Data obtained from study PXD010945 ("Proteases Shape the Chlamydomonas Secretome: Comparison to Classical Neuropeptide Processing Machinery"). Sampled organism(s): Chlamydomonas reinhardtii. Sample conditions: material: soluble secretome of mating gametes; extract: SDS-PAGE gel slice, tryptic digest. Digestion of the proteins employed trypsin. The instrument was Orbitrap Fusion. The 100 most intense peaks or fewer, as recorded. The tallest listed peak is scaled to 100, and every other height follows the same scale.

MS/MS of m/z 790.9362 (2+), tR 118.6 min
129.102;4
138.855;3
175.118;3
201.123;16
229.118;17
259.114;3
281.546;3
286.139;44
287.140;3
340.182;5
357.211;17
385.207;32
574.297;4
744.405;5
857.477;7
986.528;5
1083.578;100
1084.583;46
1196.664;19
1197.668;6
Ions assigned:
y1 +R: 175.12
y5: 574.30
y7 +AV: 744.41
y8 +L: 857.48
y9 +E: 986.53
y10 +P: 1083.58
y11 +L: 1196.66
b2 +DL: 229.12
b3 +G: 286.14
b4 +V: 385.21
a2: 201.12
a4: 357.21
b3 13C: 287.14
y10 13C: 1084.58
y11 13C: 1197.67
Peptide: DLGVLPELAVAQAER, confident, 99%
Molecular formula: C69H117N19O23
Precursor mass error: +0.6 ppm
Explained intensity: 95%
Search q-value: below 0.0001
Precursor neutral mass: 1579.858 Da
Order not shown by the fragments: D1-L2, A9-V10, A11-E14